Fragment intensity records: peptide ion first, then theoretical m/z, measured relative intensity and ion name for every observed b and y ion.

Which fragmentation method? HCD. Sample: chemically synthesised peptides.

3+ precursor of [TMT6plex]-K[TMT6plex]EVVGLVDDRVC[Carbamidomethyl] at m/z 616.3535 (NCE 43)
1260.625 20 (y11)
1131.583 30 (y10)
1084.713 20 (b6)
1032.514 80 (y9)
971.629 40 (b5)
933.446 120 (y8)
914.608 20 (b4)
876.424 20 (y7)
815.539 50 (b3)
763.340 50 (y6)
716.471 80 (b2)
707.421 130 (b9 2+)
664.272 70 (y5)
649.908 180 (b8 2+)
592.394 90 (b7 2+)
587.428 40 (b1)
549.245 589 (y4)
542.860 330 (b6 2+)
486.318 529 (b5 2+)
457.807 200 (b4 2+)
434.218 370 (y3)
408.273 420 (b3 2+)
358.739 999 (b2 2+)
294.218 120 (b1 2+)
278.117 80 (y2)
179.048 290 (y1)

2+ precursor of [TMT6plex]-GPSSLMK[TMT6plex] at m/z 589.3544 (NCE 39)
891.517 709 (y6)
802.433 390 (b6)
794.464 110 (y5)
707.432 310 (y4)
671.393 559 (b5)
620.400 250 (y3)
558.308 470 (b4)
507.316 689 (y2)
471.276 180 (b3)
446.262 90 (y6 2+)
376.276 999 (y1)
287.192 789 (b1)

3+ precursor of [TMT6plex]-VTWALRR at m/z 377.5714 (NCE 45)
687.403 10 (b4)
616.366 50 (b3)
515.341 40 (y4)
444.304 20 (y3)
430.286 320 (b2)
401.738 30 (y6 2+)
351.214 30 (y5 2+)
329.239 609 (b1)
258.174 10 (y4 2+)
175.119 999 (y1)
166.114 10 (y2 2+)

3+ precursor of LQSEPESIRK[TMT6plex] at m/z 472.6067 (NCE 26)
651.864 120 (y9 2+)
587.835 999 (y8 2+)
544.319 80 (y7 2+)
479.798 240 (y6 2+)
376.276 10 (y1)
366.750 30 (y4 2+)
329.182 10 (b3)
242.150 140 (b2)